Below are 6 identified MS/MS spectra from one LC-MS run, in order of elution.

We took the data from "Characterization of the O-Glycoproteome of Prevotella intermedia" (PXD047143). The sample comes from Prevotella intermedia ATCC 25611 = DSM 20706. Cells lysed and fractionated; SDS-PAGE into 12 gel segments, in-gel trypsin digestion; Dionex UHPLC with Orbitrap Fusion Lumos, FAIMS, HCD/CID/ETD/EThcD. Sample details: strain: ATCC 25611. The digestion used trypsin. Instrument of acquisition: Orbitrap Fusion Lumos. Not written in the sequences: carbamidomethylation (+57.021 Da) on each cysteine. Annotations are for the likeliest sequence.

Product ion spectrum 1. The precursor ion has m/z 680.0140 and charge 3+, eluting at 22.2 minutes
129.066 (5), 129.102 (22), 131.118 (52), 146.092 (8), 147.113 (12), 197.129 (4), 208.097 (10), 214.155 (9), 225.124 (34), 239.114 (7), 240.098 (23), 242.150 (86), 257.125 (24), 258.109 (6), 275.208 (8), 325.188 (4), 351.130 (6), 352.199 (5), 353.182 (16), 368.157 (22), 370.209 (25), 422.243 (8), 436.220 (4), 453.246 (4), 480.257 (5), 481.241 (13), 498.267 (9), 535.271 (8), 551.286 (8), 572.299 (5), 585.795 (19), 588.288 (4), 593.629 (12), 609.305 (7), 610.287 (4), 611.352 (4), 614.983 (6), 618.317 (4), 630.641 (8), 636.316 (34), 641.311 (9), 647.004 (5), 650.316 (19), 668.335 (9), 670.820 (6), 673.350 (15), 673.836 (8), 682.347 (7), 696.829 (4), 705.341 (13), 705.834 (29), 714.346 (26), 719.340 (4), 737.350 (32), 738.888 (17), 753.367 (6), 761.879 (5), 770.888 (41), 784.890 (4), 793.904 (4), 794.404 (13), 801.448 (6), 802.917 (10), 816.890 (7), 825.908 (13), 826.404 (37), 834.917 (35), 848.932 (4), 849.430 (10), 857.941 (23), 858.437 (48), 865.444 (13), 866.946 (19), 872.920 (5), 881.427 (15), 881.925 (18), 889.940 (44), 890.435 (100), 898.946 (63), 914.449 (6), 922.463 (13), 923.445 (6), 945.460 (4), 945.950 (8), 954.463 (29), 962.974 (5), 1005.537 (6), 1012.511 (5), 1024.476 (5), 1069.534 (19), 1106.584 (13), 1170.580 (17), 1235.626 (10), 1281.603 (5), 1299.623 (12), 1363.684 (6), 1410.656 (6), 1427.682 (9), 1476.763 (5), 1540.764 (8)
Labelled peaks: y1 +K (147.113); y2 +K (275.208); y3 +M[Oxidation] (422.243); y4 +E (551.286); y6 +GE (737.350); y7 +K (865.444); y8 +F (1012.511); y9 +G (1069.534); y9++ (535.271); y10 +T (1170.580); y10++ (585.795); y11 +E (1299.623); y11++ (650.316); y12 +Q (1427.682); y12++ (714.346); y13 +L (1540.764); y13++ (770.888); y14++ +Q (834.917); y15++ +Q (898.946); y16++ +Q (962.974); b2 +LQ (242.150); b3 +Q (370.209); b4 +Q (498.267); b5 +L (611.352); y1-H2O (129.102); y6-CH4SO (673.350); y6-H2O (719.340); y7-CH4SO (801.448); y9-CH4SO (1005.537); y10-CH4SO (1106.584); y11-CH4SO (1235.626); y11-H2O (1281.603); y11-CH4SO++ (618.317); y11-H2O++ (641.311); y12-CH4SO (1363.684); y12-NH3 (1410.656); y12-CH4SO++ (682.347); y12-H2O++ (705.341); y12-NH3++ (705.834); y13-CH4SO (1476.763); y13-CH4SO++ (738.888); y13-H2O++ (761.879); y14-CH4SO++ (802.917); y14-H2O++ (825.908); y14-NH3++ (826.404); y15-CH4SO++ (866.946); y15-H2O++ (889.940); y15-NH3++ (890.435); y16-NH3++ (954.463); b2-NH3 (225.124); b3-H2O (352.199); b3-NH3 (353.182); b4-H2O (480.257); b4-NH3 (481.241); a2 (214.155); internal QE-H2O (240.098); internal QQ (257.125); internal QE (258.109)
Top hit: LQQQLQETGFKGEEM[Oxidation]KK, probability 99%
PTMs: oxidation on M15
Formula: C87H144N24O30S
Share of listed intensity explained: 71%

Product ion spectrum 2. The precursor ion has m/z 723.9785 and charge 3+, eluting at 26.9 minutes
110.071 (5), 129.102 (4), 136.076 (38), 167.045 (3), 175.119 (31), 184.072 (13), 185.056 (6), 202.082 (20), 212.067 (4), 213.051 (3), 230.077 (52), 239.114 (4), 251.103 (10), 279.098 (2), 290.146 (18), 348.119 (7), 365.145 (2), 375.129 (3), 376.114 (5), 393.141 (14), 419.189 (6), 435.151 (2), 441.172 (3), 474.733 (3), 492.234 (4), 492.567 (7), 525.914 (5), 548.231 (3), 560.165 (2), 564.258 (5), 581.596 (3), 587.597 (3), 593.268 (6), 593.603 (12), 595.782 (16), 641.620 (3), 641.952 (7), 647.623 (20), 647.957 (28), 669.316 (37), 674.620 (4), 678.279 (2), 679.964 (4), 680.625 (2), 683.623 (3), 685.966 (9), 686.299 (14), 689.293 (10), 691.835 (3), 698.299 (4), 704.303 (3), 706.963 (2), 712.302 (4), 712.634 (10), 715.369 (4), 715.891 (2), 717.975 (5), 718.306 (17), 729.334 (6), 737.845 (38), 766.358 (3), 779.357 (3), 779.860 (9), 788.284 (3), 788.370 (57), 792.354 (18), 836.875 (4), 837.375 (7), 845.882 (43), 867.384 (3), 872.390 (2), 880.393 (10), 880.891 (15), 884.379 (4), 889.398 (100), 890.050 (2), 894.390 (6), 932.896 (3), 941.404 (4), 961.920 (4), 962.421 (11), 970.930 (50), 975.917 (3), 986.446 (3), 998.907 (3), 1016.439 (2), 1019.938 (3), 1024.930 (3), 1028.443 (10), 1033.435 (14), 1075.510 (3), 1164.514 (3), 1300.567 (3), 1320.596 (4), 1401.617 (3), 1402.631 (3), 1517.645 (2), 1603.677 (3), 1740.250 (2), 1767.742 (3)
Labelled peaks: y1 +R (175.119); y2 +D (290.146); y3 +E (419.189); y4 +E (548.231); y6 +PF (792.354); y7++ +R (474.733); y9++ +NQ (595.782); y10++ +F (669.316); y11++ +H (737.845); y12++ +T (788.370); y13++ +D (845.882); y14++ +S (889.398); y14+++ (593.268); y15++ +Y (970.930); y15+++ (647.623); y16++ +D (1028.443); y16+++ (685.966); b2 +ND (230.077); b3 +Y (393.141); y5-NH3 (678.279); y10-NH3 (1320.596); y11-NH3++ (729.334); y12-H2O++ (779.357); y12-NH3++ (779.860); y13-H2O++ (836.875); y13-NH3++ (837.375); y14-H2O++ (880.393); y14-NH3++ (880.891); y15-H2O++ (961.920); y15-NH3++ (962.421); y16-NH3++ (1019.938); b2-H2O (212.067); b2-NH3 (213.051); b3-H2O (375.129); b3-NH3 (376.114); a2 (202.082); a3 (365.145); precursor-H2O+++ (717.975); precursor-NH3+++ (718.306); internal TH (239.114); internal YS (251.103); internal DY (279.098); internal SDTH (441.172); imm(H) (110.071); imm(Y) (136.076); y14+++ 13C (593.603); y15+++ 13C (647.957); y16+++ 13C (686.299)
Top hit: NDYSDTHFNQRPFEEDR, probability 99%
PTMs: none
Formula: C92H128N28O34
Share of listed intensity explained: 79%

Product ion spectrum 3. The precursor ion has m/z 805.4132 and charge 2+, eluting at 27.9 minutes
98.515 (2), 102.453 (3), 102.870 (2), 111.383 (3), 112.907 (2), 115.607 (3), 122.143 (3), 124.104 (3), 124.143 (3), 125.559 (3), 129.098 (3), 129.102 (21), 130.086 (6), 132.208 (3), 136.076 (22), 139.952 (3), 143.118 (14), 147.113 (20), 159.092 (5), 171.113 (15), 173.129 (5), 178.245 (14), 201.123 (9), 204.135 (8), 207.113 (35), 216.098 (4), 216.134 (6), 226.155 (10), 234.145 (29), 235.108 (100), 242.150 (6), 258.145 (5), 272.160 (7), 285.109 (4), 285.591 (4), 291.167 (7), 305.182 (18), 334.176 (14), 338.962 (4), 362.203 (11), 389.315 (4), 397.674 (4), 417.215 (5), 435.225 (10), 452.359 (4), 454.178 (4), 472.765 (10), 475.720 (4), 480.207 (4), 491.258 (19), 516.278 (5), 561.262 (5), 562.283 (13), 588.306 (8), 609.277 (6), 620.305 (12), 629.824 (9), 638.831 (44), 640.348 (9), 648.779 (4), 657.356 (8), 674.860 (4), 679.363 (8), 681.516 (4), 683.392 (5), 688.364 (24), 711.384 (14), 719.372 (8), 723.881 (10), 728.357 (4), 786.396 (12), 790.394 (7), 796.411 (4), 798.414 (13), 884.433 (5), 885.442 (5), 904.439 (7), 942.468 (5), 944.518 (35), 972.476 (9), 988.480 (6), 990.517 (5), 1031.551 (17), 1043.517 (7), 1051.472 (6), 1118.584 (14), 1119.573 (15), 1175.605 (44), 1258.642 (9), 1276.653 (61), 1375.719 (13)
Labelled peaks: y1 +K (147.113); y2 +S (234.145); y3 +A (305.182); y4 +W (491.258); y5 +E (620.305); y6 +V (719.372); y8 +PK (944.518); y8++ (472.765); y9 +S (1031.551); y9++ (516.278); y10 +S (1118.584); y11 +G (1175.605); y11++ (588.306); y12 +T (1276.653); y12++ (638.831); y13 +V (1375.719); y13++ (688.364); y14++ +A (723.881); b2 +YA (235.108); b3 +V (334.176); b4 +T (435.225); b10 (990.517); b11 +E (1119.573); y1-H2O (129.102); y1-NH3 (130.086); y2-H2O (216.134); y12-H2O (1258.642); y12-H2O++ (629.824); y13-H2O++ (679.363); b4-H2O (417.215); b6-H2O (561.262); a2 (207.113); precursor-H2O++ (796.411); internal AV-CO (143.118); internal AV (171.113); internal VT-CO (173.129); internal VT (201.123); internal PK (226.155); internal VTG (258.145); internal AVT (272.160); internal PKVEW (640.348); internal PKVEWA (711.384); imm(Y) (136.076); imm(W) (159.092)
Top hit: YAVTGSSPKVEWASK, probability 99%
PTMs: none
Formula: C73H112N18O23
Share of listed intensity explained: 75%

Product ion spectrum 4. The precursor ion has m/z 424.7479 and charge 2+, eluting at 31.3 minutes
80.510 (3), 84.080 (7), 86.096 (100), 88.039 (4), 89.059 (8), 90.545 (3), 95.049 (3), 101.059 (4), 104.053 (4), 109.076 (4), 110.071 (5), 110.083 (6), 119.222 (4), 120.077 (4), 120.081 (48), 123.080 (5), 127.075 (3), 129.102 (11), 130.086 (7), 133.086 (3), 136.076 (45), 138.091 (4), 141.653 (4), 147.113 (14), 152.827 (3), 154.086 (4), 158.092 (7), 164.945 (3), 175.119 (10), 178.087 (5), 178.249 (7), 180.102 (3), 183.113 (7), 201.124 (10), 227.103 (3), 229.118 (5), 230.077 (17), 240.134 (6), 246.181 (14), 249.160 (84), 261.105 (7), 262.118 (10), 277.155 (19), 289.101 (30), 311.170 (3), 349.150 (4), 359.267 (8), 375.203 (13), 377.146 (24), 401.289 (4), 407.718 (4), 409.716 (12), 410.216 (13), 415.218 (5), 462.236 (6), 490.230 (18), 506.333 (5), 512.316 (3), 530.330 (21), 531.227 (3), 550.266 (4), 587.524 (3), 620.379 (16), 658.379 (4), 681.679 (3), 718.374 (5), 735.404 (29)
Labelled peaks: y1 +K (147.113); y2 +V (246.181); y3 +I (359.267); y4 +F (506.333); y5 +N (620.379); y6 +D (735.404); b2 +LD (229.118); b4 +NF (490.230); y1-H2O (129.102); y1-NH3 (130.086); y6-NH3 (718.374); a2 (201.124); a4 (462.236); internal NFI (375.203); internal DNF (377.146); imm(K-NH3) (84.080); imm(L/I) (86.096); imm(D) (88.039); imm(F) (120.081)
Top hit: LDNFIVK, probability 99%
PTMs: none
Formula: C40H65N9O11
Share of listed intensity explained: 45%

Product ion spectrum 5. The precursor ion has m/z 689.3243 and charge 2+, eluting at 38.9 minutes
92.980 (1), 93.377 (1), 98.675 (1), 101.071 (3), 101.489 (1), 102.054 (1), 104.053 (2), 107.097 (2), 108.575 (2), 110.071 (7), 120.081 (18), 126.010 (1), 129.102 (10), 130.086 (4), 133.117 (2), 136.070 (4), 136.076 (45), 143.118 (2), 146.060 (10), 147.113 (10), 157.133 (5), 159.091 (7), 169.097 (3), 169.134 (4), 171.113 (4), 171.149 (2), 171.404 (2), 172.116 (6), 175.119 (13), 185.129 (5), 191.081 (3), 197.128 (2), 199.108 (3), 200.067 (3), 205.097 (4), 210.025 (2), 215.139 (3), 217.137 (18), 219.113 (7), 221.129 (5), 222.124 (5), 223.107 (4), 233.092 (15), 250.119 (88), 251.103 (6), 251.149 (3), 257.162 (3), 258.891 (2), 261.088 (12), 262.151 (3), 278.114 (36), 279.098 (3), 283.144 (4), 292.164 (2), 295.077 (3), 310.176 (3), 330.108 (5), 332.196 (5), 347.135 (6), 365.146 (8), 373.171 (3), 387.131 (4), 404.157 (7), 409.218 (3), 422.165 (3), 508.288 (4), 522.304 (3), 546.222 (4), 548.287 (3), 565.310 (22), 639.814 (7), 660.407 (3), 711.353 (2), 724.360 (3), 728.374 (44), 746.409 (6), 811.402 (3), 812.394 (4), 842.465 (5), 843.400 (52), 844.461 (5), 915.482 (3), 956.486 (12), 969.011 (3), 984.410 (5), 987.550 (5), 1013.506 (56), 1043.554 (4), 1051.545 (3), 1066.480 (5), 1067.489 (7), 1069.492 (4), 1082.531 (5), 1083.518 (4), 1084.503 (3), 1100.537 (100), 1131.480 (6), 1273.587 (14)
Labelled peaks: y1 +R (175.119); y4 +SFV (508.288); y5 +G (565.310); y6 +Y (728.374); y7 +D (843.400); y8 +I (956.486); y9 +G (1013.506); y10 +S (1100.537); b2 +NY (278.114); b3 +S (365.146); b4 +G (422.165); y2-NH3 (257.162); y5-NH3 (548.287); y6-NH3 (711.353); y10-H2O (1082.531); y10-NH3 (1083.518); b2-NH3 (261.088); b3-H2O (347.135); b4-H2O (404.157); a2 (250.119); internal GI-CO (143.118); internal GI (171.113); internal YS-CO (223.107); internal YS-H2O (233.092); internal YS (251.103); internal DY (279.098); internal SGID (373.171); imm(F) (120.081); imm(Y) (136.076)
Top hit: NYSGIDYGSFVR, probability 99%
PTMs: none
Formula: C62H88N16O20
Share of listed intensity explained: 67%

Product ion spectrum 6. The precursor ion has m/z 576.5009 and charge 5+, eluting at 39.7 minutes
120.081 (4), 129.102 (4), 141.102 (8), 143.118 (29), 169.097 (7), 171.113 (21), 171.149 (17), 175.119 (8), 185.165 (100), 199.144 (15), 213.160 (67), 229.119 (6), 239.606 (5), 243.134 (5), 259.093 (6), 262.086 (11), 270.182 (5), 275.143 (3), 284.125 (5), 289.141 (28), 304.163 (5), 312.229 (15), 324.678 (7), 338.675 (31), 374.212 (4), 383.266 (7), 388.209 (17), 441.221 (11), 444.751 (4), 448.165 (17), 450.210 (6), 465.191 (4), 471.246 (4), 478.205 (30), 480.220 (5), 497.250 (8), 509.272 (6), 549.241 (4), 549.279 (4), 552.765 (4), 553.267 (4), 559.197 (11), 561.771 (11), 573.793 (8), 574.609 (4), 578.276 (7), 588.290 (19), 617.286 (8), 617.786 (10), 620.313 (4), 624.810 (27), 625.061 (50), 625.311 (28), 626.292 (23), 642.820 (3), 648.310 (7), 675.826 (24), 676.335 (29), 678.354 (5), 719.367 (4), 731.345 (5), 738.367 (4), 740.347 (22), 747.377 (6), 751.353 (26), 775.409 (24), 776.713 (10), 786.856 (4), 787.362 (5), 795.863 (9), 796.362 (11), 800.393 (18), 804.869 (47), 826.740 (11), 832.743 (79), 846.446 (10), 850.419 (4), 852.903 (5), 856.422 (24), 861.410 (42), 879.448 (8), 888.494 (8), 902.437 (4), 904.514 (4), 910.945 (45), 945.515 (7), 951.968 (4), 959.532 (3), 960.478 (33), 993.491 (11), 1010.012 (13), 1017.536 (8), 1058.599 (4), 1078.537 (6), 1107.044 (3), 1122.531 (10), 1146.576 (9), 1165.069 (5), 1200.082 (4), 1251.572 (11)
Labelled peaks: y1 +R (175.119); y2 +E (304.163); y3 +H (441.221); y4 +F (588.290); y5 +Y (751.353); y6 +K (879.448); y7 +N (993.491); y7++ (497.250); y8 +E (1122.531); y8++ (561.771); y9 +E (1251.572); y9++ (626.292); y10++ +V (675.826); y11++ +E (740.347); y12++ +E (804.869); y13++ +I (861.410); y13+++ (574.609); y14++ +V (910.945); y15++ +V (960.478); y16++ +V (1010.012); y17++ +H (1078.537); y17+++ (719.367); y18++ +G (1107.044); y18+++ (738.367); y19+++ +D (776.713); y20++ +A (1200.082); y20+++ (800.393); y21+++ +P (832.743); y22+++ +A (856.422); b2 +IV (213.160); b3 +V (312.229); b4 +A (383.266); b10 (959.532); b11 +V (1058.599); y8-H2O++ (552.765); y9-H2O++ (617.286); y11-H2O++ (731.345); y12-H2O++ (795.863); y12-NH3++ (796.362); y13-NH3++ (852.903); y14-NH3++ (902.437); y15-NH3++ (951.968); a2 (185.165); internal AP-CO (141.102); internal VA-CO (143.118); internal AP (169.097); internal VA (171.113); internal VV-CO (171.149); internal VV (199.144); internal EV (229.119); internal IE (243.134); internal EE (259.093); internal VVA (270.182); internal PAD (284.125); internal VIEE (471.246); internal PADGH (478.205); imm(F) (120.081); y8-H2O++ 13C (553.267); y9-H2O++ 13C (617.786)
Top hit: IVVAPADGHVVVIEEVEENKYFHER, probability 99%
PTMs: none
Formula: C130H200N34O40
Share of listed intensity explained: 68%